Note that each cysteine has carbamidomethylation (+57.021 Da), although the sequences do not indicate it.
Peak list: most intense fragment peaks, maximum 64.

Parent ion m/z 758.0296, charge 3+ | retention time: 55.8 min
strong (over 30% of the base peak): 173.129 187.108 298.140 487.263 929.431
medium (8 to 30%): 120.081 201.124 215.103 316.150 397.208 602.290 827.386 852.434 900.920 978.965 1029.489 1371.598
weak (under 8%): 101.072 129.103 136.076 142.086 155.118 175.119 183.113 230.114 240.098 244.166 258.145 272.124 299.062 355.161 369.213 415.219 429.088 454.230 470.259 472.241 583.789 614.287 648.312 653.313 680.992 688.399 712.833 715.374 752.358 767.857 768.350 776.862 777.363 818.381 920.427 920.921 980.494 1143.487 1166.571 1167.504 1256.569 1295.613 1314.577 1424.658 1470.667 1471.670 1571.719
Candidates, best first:
1. DVTVGFTQEEWQHLDPSQR 0.99
Mods: none
Mass error: +5.0 ppm
Share of listed intensity explained: 87%
Bond coverage: 15 of 18
Measured neutral mass: 2271.067 Da
Order not shown by the fragments: D1-V2, P16-Q18
Matched peaks:
| m/z | ion |
|---|---|
| 175.119 | y(1) |
| 487.263 | y(4) |
| 602.290 | y(5) |
| 715.374 | y(6) |
| 852.434 | y(7) |
| 980.494 | y(8) |
| 1166.571 | y(9) |
| 583.789 | y(9)++ |
| 1295.613 | y(10) |
| 648.312 | y(10)++ |
| 1424.658 | y(11) |
| 712.833 | y(11)++ |
| 776.862 | y(12)++ |
| 827.386 | y(13)++ |
| 900.920 | y(14)++ |
| 929.431 | y(15)++ |
| 978.965 | y(16)++ |
| 1029.489 | y(17)++ |
| 215.103 | b(2) |
| 316.150 | b(3) |
| 415.219 | b(4) |
| 472.241 | b(5) |
| 767.857 | y(12)-H2O++ |
| 768.350 | y(12)-NH3++ |
| 818.381 | y(13)-H2O++ |
| 920.427 | y(15)-H2O++ |
| 920.921 | y(15)-NH3++ |
| 298.140 | b(3)-H2O |
| 397.208 | b(4)-H2O |
| 454.230 | b(5)-H2O |
| 187.108 | a(2) |
| 752.358 | prec-NH3+++ |
| 173.129 | VT-CO internal |
| 183.113 | VT-H2O internal |
| 201.124 | VT internal |
| 230.114 | TQ internal |
| 258.145 | TVG internal |
| 101.072 | Q immonium |
| 120.081 | F immonium |
| 777.363 | y(12)++ 13C |

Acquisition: Sample from Homo sapiens. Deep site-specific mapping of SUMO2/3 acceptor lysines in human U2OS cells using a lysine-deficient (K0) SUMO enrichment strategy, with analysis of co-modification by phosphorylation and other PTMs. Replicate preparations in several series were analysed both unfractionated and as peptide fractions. Recorded for this sample: strain: U2OS; material: cells; method: Q Exactive HF; fraction: F2. The proteins underwent trypsin digestion. Fragmentation: HCD.